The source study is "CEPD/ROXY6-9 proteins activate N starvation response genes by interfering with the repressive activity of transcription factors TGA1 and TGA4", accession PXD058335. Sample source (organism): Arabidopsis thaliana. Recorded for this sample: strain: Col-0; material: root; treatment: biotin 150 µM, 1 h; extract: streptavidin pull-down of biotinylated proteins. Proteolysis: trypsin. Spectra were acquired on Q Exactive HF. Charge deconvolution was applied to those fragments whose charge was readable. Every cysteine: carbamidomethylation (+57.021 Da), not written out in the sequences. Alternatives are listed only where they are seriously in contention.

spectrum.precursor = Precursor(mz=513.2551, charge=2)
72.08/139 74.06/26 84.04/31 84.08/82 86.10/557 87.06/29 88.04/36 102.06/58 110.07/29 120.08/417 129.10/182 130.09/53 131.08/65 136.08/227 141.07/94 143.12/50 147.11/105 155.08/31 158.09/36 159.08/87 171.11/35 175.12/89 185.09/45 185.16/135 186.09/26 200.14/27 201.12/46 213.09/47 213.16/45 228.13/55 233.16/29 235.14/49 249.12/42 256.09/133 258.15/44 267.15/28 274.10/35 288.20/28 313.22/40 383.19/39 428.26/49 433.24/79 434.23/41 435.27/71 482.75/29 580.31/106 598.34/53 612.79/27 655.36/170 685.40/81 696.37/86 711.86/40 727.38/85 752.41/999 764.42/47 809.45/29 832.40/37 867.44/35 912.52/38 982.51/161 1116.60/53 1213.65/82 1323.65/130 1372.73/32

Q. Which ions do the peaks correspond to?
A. 175.12 -> y1 +R, 288.20 -> y2 +L, 435.27 -> y3 +F, 598.34 -> y4 +Y, 655.36 -> y5 +G, 752.41 -> y6 +P, 867.44 -> y7 +D, 159.08 -> b2 +AS, 274.10 -> b3 +D, 158.09 -> y1-17, 141.07 -> b2-18, 256.09 -> b3-18, 131.08 -> a2, 155.08 -> internal-PG, 185.09 -> internal-DP-28, 213.09 -> internal-DP, 86.10 -> imm. L/I, 88.04 -> imm. D, 120.08 -> imm. F, 136.08 -> imm. Y

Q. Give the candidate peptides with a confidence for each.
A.
1. ASDPGYFLR (0.99)

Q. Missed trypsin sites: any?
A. No site was missed.